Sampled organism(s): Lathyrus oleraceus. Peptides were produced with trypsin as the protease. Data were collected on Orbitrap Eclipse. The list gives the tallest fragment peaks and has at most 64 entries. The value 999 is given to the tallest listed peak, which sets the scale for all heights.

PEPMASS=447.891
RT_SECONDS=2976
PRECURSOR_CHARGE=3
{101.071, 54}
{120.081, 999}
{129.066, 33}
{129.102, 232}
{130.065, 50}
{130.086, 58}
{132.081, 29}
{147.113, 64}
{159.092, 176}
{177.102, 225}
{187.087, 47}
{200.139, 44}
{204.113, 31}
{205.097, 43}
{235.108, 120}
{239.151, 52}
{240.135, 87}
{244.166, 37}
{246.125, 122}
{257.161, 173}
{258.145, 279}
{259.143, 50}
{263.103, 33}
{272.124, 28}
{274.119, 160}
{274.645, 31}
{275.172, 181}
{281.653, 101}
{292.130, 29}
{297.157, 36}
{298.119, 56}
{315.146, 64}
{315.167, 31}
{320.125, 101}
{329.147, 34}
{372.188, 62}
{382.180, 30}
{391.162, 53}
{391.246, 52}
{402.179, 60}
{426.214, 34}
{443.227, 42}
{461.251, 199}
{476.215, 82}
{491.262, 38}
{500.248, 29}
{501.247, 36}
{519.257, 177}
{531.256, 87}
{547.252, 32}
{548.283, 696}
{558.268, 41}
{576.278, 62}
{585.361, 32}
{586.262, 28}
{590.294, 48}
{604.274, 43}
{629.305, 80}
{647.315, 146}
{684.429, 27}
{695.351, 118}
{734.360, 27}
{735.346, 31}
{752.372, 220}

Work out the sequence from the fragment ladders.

The precursor's neutral mass is 1340.651 Da, given m/z 447.891 and charge 3+.

Beginning at water plus a proton (19.018), read the y ions from the C-terminus:
y1 147.113: +128.095 = K
y2 275.172: +128.059 = Q
y3 461.251: +186.079 = W
y4 548.283: +87.032 = S
y5 695.351: +147.068 = F
y6 752.372: +57.021 = G
Step from the last y ion to MH+: 589.29 = a gap, left open

b series, read from the N-terminus, beginning at a proton (1.007):
b2 200.139: +199.132 = a gap (could be A + K, in either order)
b3 315.167: +115.028 = D
b5 519.257: +204.090 = a gap (could be F + G, in either order)
b6 590.294: +71.037 = A
b7 647.315: +57.021 = G

Sequence with mass gaps: <gap 199.132>D<gap 204.090>AGFSWQK.

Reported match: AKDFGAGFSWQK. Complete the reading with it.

199.132 = AK (calculated 199.132)
204.090 = FG (calculated 204.090)
The peptide's calculated mass is 1340.651 Da.

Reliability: 99%
Identified fragments:
imm(F) 120.081
y4 548.283
y2-17 258.145
y1-18 129.102
int FG-28 177.102
y6 752.372
y3 461.251
y2 275.172
b5 519.257
imm(W) 159.092
y2-18 257.161
int SW 274.119
b7 647.315
int SW-28 246.125
int FS 235.108
y5 695.351
int DFG 320.125
y4-17 531.256
b7-18 629.305
int WQ 315.146
y1 147.113
int SWQ 402.179
y1-17 130.086
imm(Q) 101.071
int DFGA 391.162
b6 590.294
b2 200.139
int FG 205.097
a5 491.262
b5-18 501.247
b3-18 297.157
int DF 263.103
int GA 129.066
y4^2 274.645
b3 315.167
y6-17 735.346
int GFS 292.130
y6-18 734.360